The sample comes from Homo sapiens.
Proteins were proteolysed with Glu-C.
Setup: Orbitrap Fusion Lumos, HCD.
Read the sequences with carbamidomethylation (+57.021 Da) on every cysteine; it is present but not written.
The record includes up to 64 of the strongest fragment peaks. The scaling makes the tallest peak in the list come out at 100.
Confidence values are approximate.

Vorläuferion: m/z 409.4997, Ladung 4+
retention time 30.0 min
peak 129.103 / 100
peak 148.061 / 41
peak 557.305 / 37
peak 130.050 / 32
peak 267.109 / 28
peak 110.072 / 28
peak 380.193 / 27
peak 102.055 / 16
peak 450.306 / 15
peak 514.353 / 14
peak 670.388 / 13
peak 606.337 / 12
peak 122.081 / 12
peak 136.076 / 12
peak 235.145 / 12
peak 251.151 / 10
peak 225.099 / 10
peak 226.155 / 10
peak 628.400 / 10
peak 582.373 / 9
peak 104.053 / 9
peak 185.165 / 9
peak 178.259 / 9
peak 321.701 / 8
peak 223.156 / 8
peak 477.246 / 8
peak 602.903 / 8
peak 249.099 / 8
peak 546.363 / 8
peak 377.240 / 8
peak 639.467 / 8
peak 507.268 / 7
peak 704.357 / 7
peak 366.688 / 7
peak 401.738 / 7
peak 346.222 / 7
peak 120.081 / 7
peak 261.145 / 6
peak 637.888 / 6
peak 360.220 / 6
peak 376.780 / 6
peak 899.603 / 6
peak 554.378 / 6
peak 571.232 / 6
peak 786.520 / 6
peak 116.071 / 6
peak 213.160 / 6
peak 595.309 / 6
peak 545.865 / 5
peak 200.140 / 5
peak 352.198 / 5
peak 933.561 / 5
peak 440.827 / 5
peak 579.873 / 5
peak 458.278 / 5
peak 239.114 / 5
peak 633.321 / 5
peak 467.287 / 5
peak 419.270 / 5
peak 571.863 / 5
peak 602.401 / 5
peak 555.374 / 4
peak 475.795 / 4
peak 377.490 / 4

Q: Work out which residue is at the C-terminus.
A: E, glutamate.

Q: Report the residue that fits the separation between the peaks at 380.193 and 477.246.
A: The gap equals 97.053 and corresponds to proline (P), which has a residue mass of 97.053.

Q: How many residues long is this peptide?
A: It contains 13 residues.

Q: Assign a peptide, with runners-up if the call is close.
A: [Acetyl]-SHLPMKLLRKKIE
Reliability: confident, 99%
Next best: none

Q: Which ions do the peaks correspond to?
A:
ion	m/z
a1+	102.055
imm M	104.053
imm H	110.072
b1+	130.050
y1+	148.061
a2+	239.114
b2-H2O+	249.099
y2+	261.145
b2+	267.109
a3+	352.198
y12++++	377.240
y12++++ isotope	377.490
b3+	380.193
y10+++	419.270
y7++	450.306
b4+	477.246
y8++	514.353
y9++	579.873
y10++	628.400
y6+	786.520
y7+	899.603